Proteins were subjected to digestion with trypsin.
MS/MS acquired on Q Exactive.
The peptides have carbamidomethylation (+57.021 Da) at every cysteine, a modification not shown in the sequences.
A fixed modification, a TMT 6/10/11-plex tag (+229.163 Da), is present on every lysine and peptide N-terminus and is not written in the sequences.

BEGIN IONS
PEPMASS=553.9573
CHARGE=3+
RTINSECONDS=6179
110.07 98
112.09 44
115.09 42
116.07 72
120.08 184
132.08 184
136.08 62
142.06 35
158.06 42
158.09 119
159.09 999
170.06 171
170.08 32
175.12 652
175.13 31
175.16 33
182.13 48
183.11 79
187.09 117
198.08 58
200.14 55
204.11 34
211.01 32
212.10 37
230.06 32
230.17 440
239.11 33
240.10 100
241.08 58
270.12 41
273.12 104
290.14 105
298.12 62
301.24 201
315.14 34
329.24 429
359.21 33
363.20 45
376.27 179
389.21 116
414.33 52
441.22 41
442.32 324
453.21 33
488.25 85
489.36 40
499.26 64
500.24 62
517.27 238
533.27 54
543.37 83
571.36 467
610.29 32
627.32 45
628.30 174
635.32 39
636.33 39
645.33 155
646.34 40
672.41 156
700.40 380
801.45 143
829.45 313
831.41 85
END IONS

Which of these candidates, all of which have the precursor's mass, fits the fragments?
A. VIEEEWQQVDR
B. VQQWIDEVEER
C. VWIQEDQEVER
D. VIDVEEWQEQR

Which one? A, VIEEEWQQVDR.

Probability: 99%
Ion assignments:
159.09 imm. W
175.12 y1
571.36 b3
230.17 intact tag
329.24 b1
700.40 b4
442.32 b2
829.45 b5
517.27 y4
301.24 a1
628.30 y5-NH3
672.41 a4
645.33 y5
801.45 a5
158.09 y1-NH3
389.21 y3
290.14 y2
273.12 y2-NH3
831.41 y6
543.37 a3
499.26 y4-H2O
500.24 y4-NH3
414.33 a2
627.32 y5-H2O
112.09 imm. R-NH3
315.14 internal-WQ